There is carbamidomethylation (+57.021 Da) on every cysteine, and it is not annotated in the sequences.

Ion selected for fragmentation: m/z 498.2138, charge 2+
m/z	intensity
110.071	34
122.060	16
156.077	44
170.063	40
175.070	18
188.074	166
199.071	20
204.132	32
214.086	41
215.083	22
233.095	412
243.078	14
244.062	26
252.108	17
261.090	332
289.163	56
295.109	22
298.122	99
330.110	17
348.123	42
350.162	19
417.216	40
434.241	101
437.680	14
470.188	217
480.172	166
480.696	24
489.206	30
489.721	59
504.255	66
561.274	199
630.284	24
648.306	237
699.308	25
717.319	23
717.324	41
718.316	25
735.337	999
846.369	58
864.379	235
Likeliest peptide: MESSGSQGGR
Match probability: 0.99
Mods: none
Elemental formula: C36H62N14O17S
Mass error: -0.8 ppm
Matched intensity: 69%
Bonds covered: 7 of 9
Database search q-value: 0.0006
Protein: TATA-binding protein-associated factor 2N (TAF15, Q92804)
Location: 92-101
Taxon: Homo sapiens
Observed mass: 994.413 Da
Termini: one end was not made by the enzyme
Order not shown by the fragments: G8-R10
Annotation:
- y3+, 289.16
- y4+, 417.22
- y5+, 504.26
- y6+, 561.27
- y7+, 648.31
- y8+, 735.34
- y9+, 864.38
- b2+, 261.09
- b3+, 348.12
- y8-H2O+, 717.32
- y8-NH3+, 718.32
- y9-H2O+, 846.37
- b2-H2O+, 243.08
- b3-H2O+, 330.11
- a2+, 233.10
- precursor-H2O++, 489.21
- int. SS, 175.07

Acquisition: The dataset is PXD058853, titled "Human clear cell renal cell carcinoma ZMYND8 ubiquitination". Derived from Homo sapiens. Conditions of this sample: strain: HEK293T; material: cell lysate immunoprecipitate; genotype: overexpression of tagged ZMYND8, ubiquitin and SPOP. Proteins were proteolysed with trypsin. What were the spectra measured on? LTQ Orbitrap Elite. The software merged each recognised isotope cluster into one peak at charge 1.